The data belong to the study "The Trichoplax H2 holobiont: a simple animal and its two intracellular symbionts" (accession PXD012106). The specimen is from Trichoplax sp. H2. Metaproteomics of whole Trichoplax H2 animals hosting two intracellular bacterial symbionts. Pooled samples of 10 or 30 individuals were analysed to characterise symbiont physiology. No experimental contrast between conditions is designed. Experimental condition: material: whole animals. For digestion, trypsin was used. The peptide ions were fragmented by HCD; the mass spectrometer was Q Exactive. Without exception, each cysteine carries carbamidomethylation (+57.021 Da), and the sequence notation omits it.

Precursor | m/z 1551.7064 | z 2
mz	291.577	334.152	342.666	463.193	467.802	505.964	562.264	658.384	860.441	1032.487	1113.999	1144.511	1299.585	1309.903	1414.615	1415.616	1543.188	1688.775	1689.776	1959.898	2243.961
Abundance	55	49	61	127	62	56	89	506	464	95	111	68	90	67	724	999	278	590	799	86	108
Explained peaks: 658.384 [y5], 860.441 [y7], 1032.487 [y9], 1688.775 [y15], 1959.898 [y18], 334.152 [b2], 463.193 [b3], 562.264 [b4], 1299.585 [b11], 1414.615 [b12], 1543.188 [precursor-NH3++], 1415.616 [b12 iso1], 1689.776 [y15 iso1]
Best hit: FWEVISDEHGVDPTGTYHGDSDLQLER, highly likely, 90%
Calculated monoisotopic mass: 3101.4003 Da; Share of listed intensity explained: 89%; Order not fixed by the main ion series: F1-W2, I5-H9, G10-V11, P13-H18, G19-D20, S21-D22, L23-R27